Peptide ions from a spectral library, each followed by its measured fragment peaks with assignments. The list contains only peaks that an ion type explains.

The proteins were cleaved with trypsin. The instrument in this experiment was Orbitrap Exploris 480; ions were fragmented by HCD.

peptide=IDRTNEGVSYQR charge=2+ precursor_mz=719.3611
101.072	5	Imm-Q
112.087	4	Imm-R-NH3
136.077	7	Imm-Y
158.093	3	y1-NH3
175.120	28	y1
201.125	3	a2
229.119	3	b2
286.153	11	y2-NH3
303.178	4	y2
368.198	3	b3-NH3
385.221	6	b3
449.214	4	y3-NH3
553.273	15	y4
596.302	3	y10-H2O 2+
596.792	8	y10-NH3 2+
605.305	100	y10 2+
652.351	3	y5
654.302	5	y11-NH3 2+
662.814	4	y11 2+
701.362	7	a6
709.366	29	y6
710.359	32	parent-H2O 2+
710.853	33	parent-NH3 2+
729.357	19	b6
838.410	6	y7
857.453	3	a8
885.453	16	b8
935.433	3	y8-NH3
952.451	9	y8
972.470	12	b9
1053.500	20	y9
1107.542	4	a10
1135.551	6	b10
1235.603	4	a11
1263.610	15	b11
1307.598	10	y11-NH3
Estimated probability: 99%

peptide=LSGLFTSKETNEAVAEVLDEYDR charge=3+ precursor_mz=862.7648
120.082	13	Imm-F
136.077	10	Imm-Y
143.119	8	internal GL-CO
171.114	17	internal GL
173.130	8	a2
175.121	28	y1
201.089	13	internal EA
201.126	17	b2
240.137	16	b3-H2O
258.147	21	b3
300.158	8	internal EAV
343.237	23	a4
371.231	12	b4
453.216	13	y3
490.308	9	a5
518.297	9	b5
582.254	26	y4
645.315	8	b12-H2O 2+
654.335	21	b12 2+
680.847	13	b13-H2O 2+
681.349	18	b13-NH3 2+
689.851	27	b13 2+
690.356	32	b13 2+ 13C
697.281	66	y5
810.368	100	y6
839.431	9	b16 2+
909.433	55	y7
963.513	12	b9
1020.483	10	y8-H2O
1038.477	62	y8
1108.540	14	y19 2+
1109.520	98	y9
1208.578	22	y10
1237.083	12	y22 2+
1279.611	16	y11
1307.682	9	b12
1378.708	17	b13
Estimated probability: 99%